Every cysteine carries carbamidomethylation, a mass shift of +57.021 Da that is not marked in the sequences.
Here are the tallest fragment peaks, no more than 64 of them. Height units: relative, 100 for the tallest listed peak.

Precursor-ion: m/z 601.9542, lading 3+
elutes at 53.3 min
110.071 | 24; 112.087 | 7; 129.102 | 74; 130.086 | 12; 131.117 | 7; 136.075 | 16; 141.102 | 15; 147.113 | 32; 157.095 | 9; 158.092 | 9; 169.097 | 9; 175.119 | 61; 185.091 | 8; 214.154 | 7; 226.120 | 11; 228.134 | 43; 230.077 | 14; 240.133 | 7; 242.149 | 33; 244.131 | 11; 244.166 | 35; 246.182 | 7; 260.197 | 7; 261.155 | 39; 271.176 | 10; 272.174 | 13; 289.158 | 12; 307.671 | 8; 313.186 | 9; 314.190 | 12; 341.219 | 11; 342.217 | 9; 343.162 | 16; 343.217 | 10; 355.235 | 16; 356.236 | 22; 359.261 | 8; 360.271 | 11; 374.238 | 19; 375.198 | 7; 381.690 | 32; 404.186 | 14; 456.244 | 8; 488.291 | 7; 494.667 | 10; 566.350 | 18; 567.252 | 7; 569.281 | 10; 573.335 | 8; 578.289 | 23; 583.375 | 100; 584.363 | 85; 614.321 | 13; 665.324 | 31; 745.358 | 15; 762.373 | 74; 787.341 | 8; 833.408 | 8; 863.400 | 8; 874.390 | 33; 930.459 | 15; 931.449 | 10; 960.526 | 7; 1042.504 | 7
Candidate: KQIEDMEPAPSSSSAAR
Certainty: almost certain, 99%
Modified residues: none | Formula: C73H122N22O29S | Monoisotopic mass: 1802.8469 Da | Precursor mass error: -3.4 ppm | Bonds covered: 8 of 16 | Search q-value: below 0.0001 | From protein: WD repeat-containing protein 70 (Wdr70, Q3TWF6) | Residues: 75-91 | Neutral mass: 1802.841 Da
Fragment assignments: {"imm. R-NH3": 112.087, "y1-NH3": 158.092, "y1": 175.119, "b2-NH3": 240.133, "internal-APSS": 343.162, "y8^2": 381.690, "y6": 578.289, "b5": 614.321, "y7": 665.324, "b6": 745.358, "y8": 762.373, "y9": 833.408, "b7": 874.390, "y10": 930.459, "b9": 1042.504}

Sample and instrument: The biological material was derived from Mus musculus. Digestion was done with trypsin. For these measurements the instrument was Orbitrap Exploris 480 and fragmentation was done by HCD.